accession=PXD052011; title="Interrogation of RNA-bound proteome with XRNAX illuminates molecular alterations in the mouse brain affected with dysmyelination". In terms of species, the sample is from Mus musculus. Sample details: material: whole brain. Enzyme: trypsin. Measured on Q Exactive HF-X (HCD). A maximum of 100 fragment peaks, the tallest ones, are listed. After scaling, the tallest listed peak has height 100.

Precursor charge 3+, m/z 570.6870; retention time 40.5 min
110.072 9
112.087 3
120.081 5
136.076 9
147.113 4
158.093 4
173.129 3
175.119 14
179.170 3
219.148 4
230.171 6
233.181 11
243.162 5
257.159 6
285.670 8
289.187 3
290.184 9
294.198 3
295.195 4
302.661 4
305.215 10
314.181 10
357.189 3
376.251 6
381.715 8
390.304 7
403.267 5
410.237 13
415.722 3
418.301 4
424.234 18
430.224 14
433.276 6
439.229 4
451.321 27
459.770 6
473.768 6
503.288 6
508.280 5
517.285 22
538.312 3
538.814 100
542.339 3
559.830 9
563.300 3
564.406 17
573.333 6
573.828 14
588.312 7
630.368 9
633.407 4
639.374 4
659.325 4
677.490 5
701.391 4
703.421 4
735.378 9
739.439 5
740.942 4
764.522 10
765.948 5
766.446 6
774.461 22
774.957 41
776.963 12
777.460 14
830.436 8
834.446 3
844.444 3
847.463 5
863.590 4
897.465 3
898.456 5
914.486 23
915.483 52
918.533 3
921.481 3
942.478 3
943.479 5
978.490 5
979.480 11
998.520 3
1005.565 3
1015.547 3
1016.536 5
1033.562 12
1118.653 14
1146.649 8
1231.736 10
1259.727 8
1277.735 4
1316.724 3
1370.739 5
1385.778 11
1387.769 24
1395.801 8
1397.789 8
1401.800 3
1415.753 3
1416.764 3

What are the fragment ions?
immonium R-NH3 112.087 | intact tag 305.215 | b4-NH3^2+ 415.722 | b4^2+ 424.234 | y1 451.321 | b5^2+ 473.768 | b6-H2O^2+ 508.280 | b6^2+ 517.285 | y2 564.406 | b2-NH3 573.333 | b7^2+ 573.828 | b8^2+ 630.368 | y3 677.490 | b3-NH3 701.391 | y4 764.522 | b4-NH3 830.436 | b4 847.463 | y5 863.590 | a6 1005.565 | b6-H2O 1015.547 | b6-NH3 1016.536 | b6 1033.562 | a7 1118.653 | b7 1146.649 | y8-H2O 1231.736 | b8 1259.727

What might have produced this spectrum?
* [+304.2071]-REQEVSILK[+304.2071] (99%)

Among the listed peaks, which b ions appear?
b4, b5, b6, b7 and b8.

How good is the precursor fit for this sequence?
The computed m/z is 570.6850; the error is therefore +3.4 ppm.

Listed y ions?
y1, y2, y3, y4 and y5.

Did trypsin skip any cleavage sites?
missed=1; after R1.